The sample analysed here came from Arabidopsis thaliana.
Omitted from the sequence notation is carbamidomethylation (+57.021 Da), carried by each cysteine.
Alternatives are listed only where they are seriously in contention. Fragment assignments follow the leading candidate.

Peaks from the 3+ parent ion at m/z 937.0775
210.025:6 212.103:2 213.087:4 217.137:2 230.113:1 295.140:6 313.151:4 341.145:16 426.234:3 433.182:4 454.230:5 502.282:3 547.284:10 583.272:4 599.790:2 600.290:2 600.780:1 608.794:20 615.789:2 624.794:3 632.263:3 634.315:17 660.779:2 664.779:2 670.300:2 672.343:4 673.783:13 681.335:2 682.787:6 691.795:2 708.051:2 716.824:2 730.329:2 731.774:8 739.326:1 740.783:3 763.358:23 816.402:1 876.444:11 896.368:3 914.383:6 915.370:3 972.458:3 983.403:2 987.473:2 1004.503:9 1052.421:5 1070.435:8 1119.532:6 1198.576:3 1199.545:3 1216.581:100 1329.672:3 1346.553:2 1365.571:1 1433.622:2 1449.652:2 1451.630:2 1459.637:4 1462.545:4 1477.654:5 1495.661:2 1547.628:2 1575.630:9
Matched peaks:
m/z 212.103: internal-PN
m/z 213.087: internal-PD
m/z 217.137: a2
m/z 295.140: internal-PNT-H2O
m/z 313.151: internal-PNT
m/z 341.145: internal-PDQ
m/z 426.234: internal-PNTI
m/z 454.230: internal-IPDQ
m/z 502.282: b4
m/z 547.284: y5
m/z 583.272: internal-PDQIE
m/z 599.790: y11-H2O²⁺
m/z 608.794: y11²⁺
m/z 634.315: y6
m/z 670.300: internal-PDQIES
m/z 672.343: b6-H3PO4
m/z 691.795: b13-H3PO4²⁺
m/z 731.774: b13-H2O²⁺
m/z 740.783: b13²⁺
m/z 763.358: y7
m/z 816.402: b8-H3PO4
m/z 876.444: y8
m/z 896.368: b8-H2O
m/z 914.383: b8
m/z 983.403: b9-H2O
m/z 987.473: y9-NH3
m/z 1004.503: y9
m/z 1070.435: b10-H3PO4
m/z 1119.532: y10
m/z 1198.576: y11-H2O
m/z 1199.545: y11-NH3
m/z 1216.581: y11
m/z 1329.672: y12
m/z 1462.545: b13-H2O
m/z 1495.661: b14-H3PO4
m/z 1575.630: b14-H2O
Assignment: LMTRT[+79.9663]SGSSS[+79.9663]PNTIPDQIESPTSSR (0.20); alternatively LMTRTS[+79.9663]GSSS[+79.9663]PNTIPDQIESPTSSR (0.20); alternatively LMTRT[+79.9663]SGSS[+79.9663]SPNTIPDQIESPTSSR (0.15); alternatively LMTRTS[+79.9663]GSS[+79.9663]SPNTIPDQIESPTSSR (0.15)
The doubt is over which residue is modified.
Neutral mass: 2808.211 Da